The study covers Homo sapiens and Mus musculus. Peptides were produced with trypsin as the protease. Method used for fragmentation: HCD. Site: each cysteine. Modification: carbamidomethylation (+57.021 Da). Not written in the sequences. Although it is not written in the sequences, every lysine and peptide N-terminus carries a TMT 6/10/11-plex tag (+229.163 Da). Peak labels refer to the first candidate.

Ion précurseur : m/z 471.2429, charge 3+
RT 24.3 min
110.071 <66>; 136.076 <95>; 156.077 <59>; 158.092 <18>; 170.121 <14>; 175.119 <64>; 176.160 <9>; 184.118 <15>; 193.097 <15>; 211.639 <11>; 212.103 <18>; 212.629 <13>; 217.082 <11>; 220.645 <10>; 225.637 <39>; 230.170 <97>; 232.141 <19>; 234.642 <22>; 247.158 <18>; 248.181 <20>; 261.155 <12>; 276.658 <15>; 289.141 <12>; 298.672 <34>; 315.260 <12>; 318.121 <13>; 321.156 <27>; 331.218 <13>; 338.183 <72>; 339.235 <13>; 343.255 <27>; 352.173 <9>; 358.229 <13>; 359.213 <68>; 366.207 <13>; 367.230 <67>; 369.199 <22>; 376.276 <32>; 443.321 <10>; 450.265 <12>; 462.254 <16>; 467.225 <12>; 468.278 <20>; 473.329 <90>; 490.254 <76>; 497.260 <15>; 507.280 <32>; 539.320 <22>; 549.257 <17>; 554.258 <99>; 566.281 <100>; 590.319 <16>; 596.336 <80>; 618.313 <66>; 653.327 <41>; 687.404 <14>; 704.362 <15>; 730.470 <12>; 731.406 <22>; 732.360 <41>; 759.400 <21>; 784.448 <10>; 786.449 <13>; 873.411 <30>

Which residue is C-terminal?
It is arginine (R).

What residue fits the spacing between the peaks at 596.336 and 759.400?
The residue matching the gap of 163.064 is tyrosine (Y), residue mass 163.063.

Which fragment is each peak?
ion	m/z
y4	554.258
cleaved tag	230.170
immonium Y	136.076
b4	596.336
y2	338.183
b1	367.230
immonium H	110.071
y1	175.119
y5	653.327
b2-H2O++	225.637
b4++	298.672
y7	873.411
y2-NH3	321.156
a5	731.406
b3	539.320
b2++	234.642
b5	759.400
b2	468.278
y1-NH3	158.092
b1++	184.118
a1	339.235
y3	467.225
b3-H2O++	261.155
b2-H2O	450.265
internal SE	217.082

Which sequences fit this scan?
HTAGYVSEYR (prob. 0.99)

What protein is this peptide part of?
Band 4.1-like protein 4A (EPB41L4A, Q9HCS5, Homo sapiens), residues 155 to 164; it is shared, with other genes numbering 1.

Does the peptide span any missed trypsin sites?
No missed sites.

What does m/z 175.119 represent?
m/z 175.119: y1, the last residue (R), charge 1+.